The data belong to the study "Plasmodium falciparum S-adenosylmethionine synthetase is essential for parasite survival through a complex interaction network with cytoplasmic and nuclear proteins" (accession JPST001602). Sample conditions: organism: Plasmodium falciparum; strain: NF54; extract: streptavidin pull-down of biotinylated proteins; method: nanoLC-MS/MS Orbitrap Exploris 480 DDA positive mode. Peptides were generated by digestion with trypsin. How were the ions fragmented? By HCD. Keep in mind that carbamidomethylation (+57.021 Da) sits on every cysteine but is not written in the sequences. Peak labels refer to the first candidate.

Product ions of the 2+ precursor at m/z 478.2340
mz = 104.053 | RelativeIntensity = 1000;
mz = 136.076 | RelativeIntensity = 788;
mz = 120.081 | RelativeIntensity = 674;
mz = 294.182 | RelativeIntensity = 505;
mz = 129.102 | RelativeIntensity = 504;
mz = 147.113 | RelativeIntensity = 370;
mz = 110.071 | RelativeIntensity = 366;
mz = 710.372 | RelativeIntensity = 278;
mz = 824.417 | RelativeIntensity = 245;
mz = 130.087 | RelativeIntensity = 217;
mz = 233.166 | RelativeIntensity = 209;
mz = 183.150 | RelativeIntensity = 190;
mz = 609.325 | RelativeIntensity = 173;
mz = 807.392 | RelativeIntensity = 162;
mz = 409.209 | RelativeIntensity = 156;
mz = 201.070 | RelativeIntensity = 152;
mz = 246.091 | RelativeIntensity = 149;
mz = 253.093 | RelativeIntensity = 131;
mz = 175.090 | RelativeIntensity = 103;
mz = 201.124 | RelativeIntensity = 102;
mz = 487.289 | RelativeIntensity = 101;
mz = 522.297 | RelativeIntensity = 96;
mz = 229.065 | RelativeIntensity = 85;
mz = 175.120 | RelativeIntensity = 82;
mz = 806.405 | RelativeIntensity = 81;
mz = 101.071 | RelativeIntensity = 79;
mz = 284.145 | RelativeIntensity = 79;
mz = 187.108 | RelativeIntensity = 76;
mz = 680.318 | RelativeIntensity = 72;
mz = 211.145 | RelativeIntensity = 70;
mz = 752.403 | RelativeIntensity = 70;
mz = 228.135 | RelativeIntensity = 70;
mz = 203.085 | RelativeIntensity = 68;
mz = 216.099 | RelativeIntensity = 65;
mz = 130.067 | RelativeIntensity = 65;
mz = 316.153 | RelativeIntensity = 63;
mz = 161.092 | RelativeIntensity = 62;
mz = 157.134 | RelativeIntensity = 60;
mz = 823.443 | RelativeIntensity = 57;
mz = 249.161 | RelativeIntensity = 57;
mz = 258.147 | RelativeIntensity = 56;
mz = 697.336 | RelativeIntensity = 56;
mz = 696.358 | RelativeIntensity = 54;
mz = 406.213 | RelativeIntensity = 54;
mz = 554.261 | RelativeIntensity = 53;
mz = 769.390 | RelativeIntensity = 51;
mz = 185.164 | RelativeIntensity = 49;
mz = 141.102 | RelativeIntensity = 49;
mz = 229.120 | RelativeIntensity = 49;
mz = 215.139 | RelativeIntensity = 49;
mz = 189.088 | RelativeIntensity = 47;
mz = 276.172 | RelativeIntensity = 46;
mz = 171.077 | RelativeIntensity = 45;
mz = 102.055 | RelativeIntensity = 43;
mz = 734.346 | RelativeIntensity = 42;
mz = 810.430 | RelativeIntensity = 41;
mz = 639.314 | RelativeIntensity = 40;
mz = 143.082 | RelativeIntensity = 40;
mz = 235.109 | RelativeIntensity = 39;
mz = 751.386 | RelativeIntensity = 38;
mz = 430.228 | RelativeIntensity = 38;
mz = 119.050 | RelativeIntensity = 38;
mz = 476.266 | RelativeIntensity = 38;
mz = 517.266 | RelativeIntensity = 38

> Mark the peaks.
147.113 is y1; 294.182 is y2; 409.209 is y3; 522.297 is y4; 609.325 is y5; 710.372 is y6; 824.417 is y7; 246.091 is b2; 129.102 is y1-H2O; 130.087 is y1-NH3; 276.172 is y2-H2O; 806.405 is y7-H2O; 807.392 is y7-NH3; 229.065 is b2-NH3; 161.092 is TS-CO internal; 171.077 is TS-H2O internal; 189.088 is TS internal; 201.124 is SI internal; 216.099 is NT internal; 229.120 is ID internal; 316.153 is SID internal; 104.053 is imm M; 120.081 is imm F

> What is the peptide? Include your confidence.
MNTSIDFK - almost certain, 99%